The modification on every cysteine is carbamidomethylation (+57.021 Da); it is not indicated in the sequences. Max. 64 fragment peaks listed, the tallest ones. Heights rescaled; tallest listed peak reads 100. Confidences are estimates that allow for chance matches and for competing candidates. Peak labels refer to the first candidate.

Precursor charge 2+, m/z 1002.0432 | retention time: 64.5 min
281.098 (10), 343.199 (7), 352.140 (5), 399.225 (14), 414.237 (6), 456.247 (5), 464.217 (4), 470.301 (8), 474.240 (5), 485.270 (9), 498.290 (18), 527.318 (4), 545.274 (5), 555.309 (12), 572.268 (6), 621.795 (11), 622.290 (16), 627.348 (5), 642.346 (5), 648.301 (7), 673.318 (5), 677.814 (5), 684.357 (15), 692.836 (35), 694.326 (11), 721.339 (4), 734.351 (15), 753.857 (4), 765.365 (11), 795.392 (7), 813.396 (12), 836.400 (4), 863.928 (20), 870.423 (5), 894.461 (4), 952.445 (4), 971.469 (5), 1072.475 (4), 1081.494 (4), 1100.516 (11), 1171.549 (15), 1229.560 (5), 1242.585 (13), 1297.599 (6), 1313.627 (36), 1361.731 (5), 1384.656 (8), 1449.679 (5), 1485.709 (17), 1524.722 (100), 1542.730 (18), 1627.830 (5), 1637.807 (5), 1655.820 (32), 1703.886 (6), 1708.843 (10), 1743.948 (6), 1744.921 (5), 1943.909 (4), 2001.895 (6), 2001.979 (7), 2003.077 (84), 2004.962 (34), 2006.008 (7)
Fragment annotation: 795.392 y7 | 894.461 y8 +V | 1361.731 y13 | 1703.886 y16 +IND | 527.318 b5 | 642.346 b6 +D | 2003.077 precursor
Top hit: VSLINDGPVTIVMDSITKT
Assignment confidence: 0.90
Modified residues: none
Calculated mass: 2002.0656 Da
Matched intensity: 15%
Bond coverage: 5 of 18
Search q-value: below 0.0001
Source protein: D-aminoacyl-tRNA deacylase (dtd, A0A3M7LCI3)
Residues: 131-149
Species: Chryseobacterium nematophagum
Stretches of unproven order: V1-L3, I4-N5, G7-I11, M13-T19

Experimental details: The sample was sourced from Chryseobacterium nematophagum. Sample details: material: culture supernatant (secreted proteins); time: overnight culture; extract: TCA precipitation. Digestion: trypsin. Acquisition was done on timsTOF HT.